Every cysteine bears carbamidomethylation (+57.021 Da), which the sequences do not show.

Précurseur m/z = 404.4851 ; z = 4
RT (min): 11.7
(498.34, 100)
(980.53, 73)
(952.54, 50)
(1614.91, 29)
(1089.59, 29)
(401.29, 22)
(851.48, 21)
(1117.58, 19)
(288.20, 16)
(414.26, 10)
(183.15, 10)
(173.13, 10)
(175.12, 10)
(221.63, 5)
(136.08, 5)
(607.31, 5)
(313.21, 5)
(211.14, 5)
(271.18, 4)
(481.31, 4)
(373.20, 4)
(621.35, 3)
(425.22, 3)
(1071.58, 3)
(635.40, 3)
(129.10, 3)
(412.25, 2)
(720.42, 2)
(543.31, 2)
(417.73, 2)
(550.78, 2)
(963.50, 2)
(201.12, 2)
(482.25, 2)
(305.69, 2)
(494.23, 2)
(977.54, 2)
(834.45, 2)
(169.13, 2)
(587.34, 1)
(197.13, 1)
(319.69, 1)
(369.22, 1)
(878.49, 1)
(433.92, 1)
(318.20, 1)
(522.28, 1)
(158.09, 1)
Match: RREPVVNEHPIIR (99%)
Formula: C70H119N25O19
Mass error: -0.1 ppm
Intensity explained: 82%
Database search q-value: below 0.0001
Protein: TauD/TfdA-like domain-containing protein (SMACR_08590, A0A8S8Z9B8)
Species: Sordaria macrospora
Neutral mass: 1613.911 Da
Stretches of unproven order: P4-V5
Peaks accounted for:
498.34  y(4)
980.53  b(8)
1614.91  precursor
1089.59  a(9)
401.29  y(3)
851.48  b(7)
1117.58  b(9)
288.20  y(2)
414.26  a(3)
183.15  int PI-CO
175.12  y(1)
221.63  b(3) 2+
313.21  b(2)
211.14  int PI
271.18  y(2)-NH3
481.31  y(4)-NH3
373.20  b(9) 3+
621.35  b(5)-NH3
425.22  b(3)-NH3
635.40  y(5)
720.42  b(6)-NH3
417.73  b(7)-NH3 2+
550.78  b(9)-NH3 2+
963.50  b(8)-NH3
482.25  b(8)-NH3 2+
834.45  b(7)-NH3
169.13  int PV-CO
587.34  y(10) 2+
197.13  int PV
319.69  b(5) 2+
369.22  b(6) 2+
878.49  y(7)
318.20  y(5) 2+
522.28  b(4)-NH3
158.09  y(1)-NH3

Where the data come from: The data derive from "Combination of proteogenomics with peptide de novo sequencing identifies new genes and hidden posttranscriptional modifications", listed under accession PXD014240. Organism of origin: Sordaria macrospora. Experimental condition: strain: R19027 (wild type); genotype: wild type; genome: PRJNA391581; material: mycelium; time: 7 days; medium: BMM liquid medium; method: trypsin digestion, pH 8. Peptides were produced with trypsin as the protease.